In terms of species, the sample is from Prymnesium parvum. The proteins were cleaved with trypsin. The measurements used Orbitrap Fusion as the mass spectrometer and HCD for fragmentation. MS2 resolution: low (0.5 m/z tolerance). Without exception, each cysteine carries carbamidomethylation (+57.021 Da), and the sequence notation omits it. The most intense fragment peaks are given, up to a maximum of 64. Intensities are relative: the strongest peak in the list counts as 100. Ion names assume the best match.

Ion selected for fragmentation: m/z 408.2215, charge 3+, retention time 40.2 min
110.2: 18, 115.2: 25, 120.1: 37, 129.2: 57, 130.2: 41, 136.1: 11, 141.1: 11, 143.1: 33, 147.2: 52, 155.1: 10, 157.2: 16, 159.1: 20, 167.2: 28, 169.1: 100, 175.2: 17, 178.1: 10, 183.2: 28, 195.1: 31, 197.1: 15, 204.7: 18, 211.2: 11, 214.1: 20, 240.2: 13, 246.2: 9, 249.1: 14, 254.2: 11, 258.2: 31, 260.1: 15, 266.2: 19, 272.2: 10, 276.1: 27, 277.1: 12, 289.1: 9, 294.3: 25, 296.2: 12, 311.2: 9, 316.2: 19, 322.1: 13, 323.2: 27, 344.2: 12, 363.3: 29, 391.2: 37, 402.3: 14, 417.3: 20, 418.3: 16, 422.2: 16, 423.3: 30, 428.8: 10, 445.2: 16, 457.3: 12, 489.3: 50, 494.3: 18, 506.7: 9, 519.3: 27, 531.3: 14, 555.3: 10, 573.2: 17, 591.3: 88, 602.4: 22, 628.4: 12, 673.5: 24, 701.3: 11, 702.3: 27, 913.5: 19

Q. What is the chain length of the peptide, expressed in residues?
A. Length: 11 residues.

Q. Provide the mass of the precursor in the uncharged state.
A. The m/z less the proton mass (1.00728), all multiplied by 3, is 1221.643 Da.

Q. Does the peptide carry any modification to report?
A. The answer is no.

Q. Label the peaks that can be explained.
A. y1 (147.2); y2 (276.1); y3 (423.3); y4 (494.3); y5 (591.3); y5^2 (296.2); y7^2 (428.8); y8 (913.5); y8^2 (457.3); y9^2 (506.7); y10^2 (555.3); b2 (211.2); y1-H2O (129.2); a2 (183.2); H immonium (110.2); F immonium (120.1)

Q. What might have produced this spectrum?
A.
  LPVGHQPAFEK (99%)